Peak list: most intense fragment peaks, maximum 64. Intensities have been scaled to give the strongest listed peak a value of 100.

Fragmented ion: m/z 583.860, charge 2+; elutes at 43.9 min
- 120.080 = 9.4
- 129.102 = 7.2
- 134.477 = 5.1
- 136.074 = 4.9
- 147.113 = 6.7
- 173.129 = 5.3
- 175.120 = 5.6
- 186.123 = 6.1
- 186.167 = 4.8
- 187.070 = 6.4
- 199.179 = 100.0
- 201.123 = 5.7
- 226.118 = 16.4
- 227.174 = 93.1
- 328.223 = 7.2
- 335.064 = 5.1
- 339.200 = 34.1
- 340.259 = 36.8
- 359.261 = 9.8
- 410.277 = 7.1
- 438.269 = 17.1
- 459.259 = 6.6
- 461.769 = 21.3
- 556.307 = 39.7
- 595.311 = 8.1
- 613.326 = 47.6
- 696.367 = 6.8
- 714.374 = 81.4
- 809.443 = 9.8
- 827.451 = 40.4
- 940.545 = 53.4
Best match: LILLTGPPGTGK (confidence 0.99)
Mods: none
Formula: C54H95N13O15
Theoretical neutral mass: 1165.7071 Da
Intensity explained: 81%
Protein match: Putative pachytene checkpoint protein 2 (pch-2, Q09535)
Location: 174-185
Organism: Caenorhabditis elegans
Residues the ladder does not order: P8-G11
Assignments:
129.102 → y1-H2O
147.113 → y1
186.123 → y2-H2O
199.179 → a2
227.174 → b2
328.223 → internal LLT
340.259 → b3
459.259 → y5
461.769 → y10-H2O^2
556.307 → y6
595.311 → y7-H2O
613.326 → y7
696.367 → y8-H2O
714.374 → y8
809.443 → y9-H2O
827.451 → y9
940.545 → y10

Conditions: Material from Caenorhabditis elegans was analysed. Immunoprecipitation-mass spectrometry was used to identify protein components of PGL granules in heat-stressed Caenorhabditis elegans embryos. GFP::PGL-3 was pulled down with GFP-Trap beads from extracts of embryos grown at 26 °C and compared with a GFP-only control pull-down. Protein cleavage by trypsin. The fragmentation method was HCD, and the measurements were made on Orbitrap Exploris 480.